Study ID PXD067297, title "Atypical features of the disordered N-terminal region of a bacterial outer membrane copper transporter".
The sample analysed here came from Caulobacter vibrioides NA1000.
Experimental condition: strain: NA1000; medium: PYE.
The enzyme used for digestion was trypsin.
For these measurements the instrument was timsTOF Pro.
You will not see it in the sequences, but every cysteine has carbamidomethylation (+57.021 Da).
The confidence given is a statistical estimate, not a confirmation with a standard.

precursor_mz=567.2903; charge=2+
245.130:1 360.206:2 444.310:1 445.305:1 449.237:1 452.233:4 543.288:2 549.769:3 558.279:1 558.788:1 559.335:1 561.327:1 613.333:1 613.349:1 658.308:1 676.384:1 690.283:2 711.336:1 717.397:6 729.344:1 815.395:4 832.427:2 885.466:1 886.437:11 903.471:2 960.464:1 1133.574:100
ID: MVADSADLRR, 99%
PTMs: none; Formula: C45H80N16O16S; Calculated monoisotopic mass: 1132.5659 Da; Mass error: +0.1 ppm; Matched intensity: 88%; Bonds covered: 5 of 9; Source protein: ATP synthase subunit delta (atpH, B8H5I3); Protein positions: 41-50; Measured neutral mass: 1132.566 Da; Cleavage: one end was not made by the enzyme
Matched peaks:
1133.574	parent
886.437	y8-NH3
717.397	y6
452.233	y8²⁺
815.395	y7-NH3
690.283	b7
832.427	y7
903.471	y8
613.349	y5-NH3
559.335	y4
444.310	y3
558.279	parent-H2O²⁺
558.788	parent-NH3²⁺
885.466	y8-H2O